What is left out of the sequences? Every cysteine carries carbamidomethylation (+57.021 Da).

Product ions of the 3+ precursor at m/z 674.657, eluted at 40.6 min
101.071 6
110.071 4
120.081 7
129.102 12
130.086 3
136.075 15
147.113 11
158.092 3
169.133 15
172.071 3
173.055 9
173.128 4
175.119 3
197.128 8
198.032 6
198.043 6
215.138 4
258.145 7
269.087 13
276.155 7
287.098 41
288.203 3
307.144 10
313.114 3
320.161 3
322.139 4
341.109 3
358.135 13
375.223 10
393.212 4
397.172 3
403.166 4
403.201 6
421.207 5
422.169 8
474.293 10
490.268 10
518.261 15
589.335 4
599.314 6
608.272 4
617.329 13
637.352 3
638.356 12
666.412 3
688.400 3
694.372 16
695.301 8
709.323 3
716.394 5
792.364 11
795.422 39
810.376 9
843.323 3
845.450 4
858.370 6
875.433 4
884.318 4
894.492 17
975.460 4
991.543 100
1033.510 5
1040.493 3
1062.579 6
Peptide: VVNHSGDTIQLYSSVDCK, probability 90%
PTMs: only the fixed ones; Monoisotopic mass: 2020.9524 Da; Intensity explained: 20%; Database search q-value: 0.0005; From protein: Clu domain-containing protein (A0A5K4FAK0); Protein positions: 527-544; Organism: Schistosoma mansoni; Order not fixed by the main ion series: V1-D7, I9-L11, S14-V15
Peaks accounted for: {"imm. Q": 101.071, "imm. H": 110.071, "y1-H2O": 129.102, "y1-NH3": 130.086, "imm. Y": 136.075, "y1": 147.113, "y2": 307.144, "b8-NH3²⁺": 397.172, "y3": 422.169, "y5": 608.272, "y6": 695.301, "b7": 709.323, "b8-H2O": 792.364, "b8": 810.376, "y7": 858.370, "b10-H2O": 1033.510}
Probable co-eluting peptide: DGNAPVTGYVVEK/2 at m/z 674.84, with b2 173.055, y2 276.155, b3 287.098, b4 358.135, y3 375.223, y4 474.293, y5 637.352, y6 694.372, y7 795.422, y8 894.492, y9 991.543, y10 1062.579

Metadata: Derived from Schistosoma mansoni. Sample conditions: material: esophageal fragment of adult worm; time: adult, 45 days after mouse infection. Proteolytic enzyme: trypsin. Mass spectrometer used: Q Exactive HF.